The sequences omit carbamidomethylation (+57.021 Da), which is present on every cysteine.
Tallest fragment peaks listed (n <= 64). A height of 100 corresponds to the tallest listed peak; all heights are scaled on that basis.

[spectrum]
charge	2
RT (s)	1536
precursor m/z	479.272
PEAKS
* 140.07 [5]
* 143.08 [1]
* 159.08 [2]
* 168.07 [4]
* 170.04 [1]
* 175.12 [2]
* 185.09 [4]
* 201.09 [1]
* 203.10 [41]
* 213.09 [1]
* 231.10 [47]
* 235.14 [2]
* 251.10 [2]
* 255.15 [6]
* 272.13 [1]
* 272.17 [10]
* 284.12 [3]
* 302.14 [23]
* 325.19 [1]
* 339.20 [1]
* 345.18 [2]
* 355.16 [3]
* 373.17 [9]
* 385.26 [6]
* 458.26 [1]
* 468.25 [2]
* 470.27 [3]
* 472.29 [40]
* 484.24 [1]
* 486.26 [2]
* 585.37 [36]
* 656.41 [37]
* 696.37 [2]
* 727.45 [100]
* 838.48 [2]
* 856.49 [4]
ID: TEAALSIPR (high)
Molecular formula: C41H72N12O14
Matched intensity: 94%
Bond coverage: 8 of 8
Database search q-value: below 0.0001
Measured neutral mass: 956.529 Da
Order not shown by the fragments: none
Peak identities:
  143.08 internal AA
  175.12 y1+
  201.09 internal EA
  203.10 a2+
  213.09 b2-H2O+
  231.10 b2+
  255.15 y2-NH3+
  272.13 internal EAA
  272.17 y2+
  284.12 b3-H2O+
  302.14 b3+
  345.18 a4+
  355.16 b4-H2O+
  373.17 b4+
  385.26 y3+
  458.26 a5+
  468.25 b5-H2O+
  470.27 precursor-H2O++
  472.29 y4+
  486.26 b5+
  585.37 y5+
  656.41 y6+
  727.45 y7+
  838.48 y8-H2O+
  856.49 y8+

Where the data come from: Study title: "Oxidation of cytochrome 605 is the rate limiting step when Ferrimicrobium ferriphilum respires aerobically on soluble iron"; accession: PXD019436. The origin of the sample is Ferrimicrobium acidiphilum DSM 19497. Proteolysis: trypsin. Acquisition: HCD on Orbitrap Fusion.